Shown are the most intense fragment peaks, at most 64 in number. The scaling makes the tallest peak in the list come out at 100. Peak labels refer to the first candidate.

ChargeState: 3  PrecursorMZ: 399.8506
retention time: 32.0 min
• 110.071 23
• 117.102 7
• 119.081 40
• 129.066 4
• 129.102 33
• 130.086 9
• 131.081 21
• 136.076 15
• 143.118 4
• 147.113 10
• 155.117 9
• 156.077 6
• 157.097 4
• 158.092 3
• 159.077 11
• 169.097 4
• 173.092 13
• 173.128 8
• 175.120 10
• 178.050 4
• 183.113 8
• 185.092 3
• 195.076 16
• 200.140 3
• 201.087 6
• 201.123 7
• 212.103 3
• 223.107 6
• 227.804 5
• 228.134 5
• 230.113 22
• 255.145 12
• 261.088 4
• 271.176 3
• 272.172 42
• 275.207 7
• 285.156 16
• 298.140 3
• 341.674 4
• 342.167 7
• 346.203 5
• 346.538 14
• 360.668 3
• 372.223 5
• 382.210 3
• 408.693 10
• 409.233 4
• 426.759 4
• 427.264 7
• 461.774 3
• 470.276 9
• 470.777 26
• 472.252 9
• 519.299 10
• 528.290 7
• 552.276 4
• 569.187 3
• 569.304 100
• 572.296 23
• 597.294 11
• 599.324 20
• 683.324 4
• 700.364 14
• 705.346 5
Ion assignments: 147.113 (y1) | 275.207 (y2) | 705.346 (y6) | 129.102 (y1-H2O) | 130.086 (y1-NH3) | 372.223 (y3-H2O) | 572.296 (y5-H2O) | 408.693 (y7-NH3²⁺) | 136.076 (imm Y)
Shortlist: {"NSYQDAEDKK": "fairly high, 90%"}
Modifications: none; Precursor mass error: -0.8 ppm; Intensity explained: 16%; Bonds covered: 3 of 9; Protein match: Caldesmon 1 (Cald1, E9QA15); Organism: Mus musculus; Measured neutral mass: 1196.530 Da

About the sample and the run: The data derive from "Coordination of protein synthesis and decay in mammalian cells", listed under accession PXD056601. organism=Mus musculus. Proteins were proteolysed with trypsin. Instrument: Orbitrap Exploris 480; fragmentation: HCD.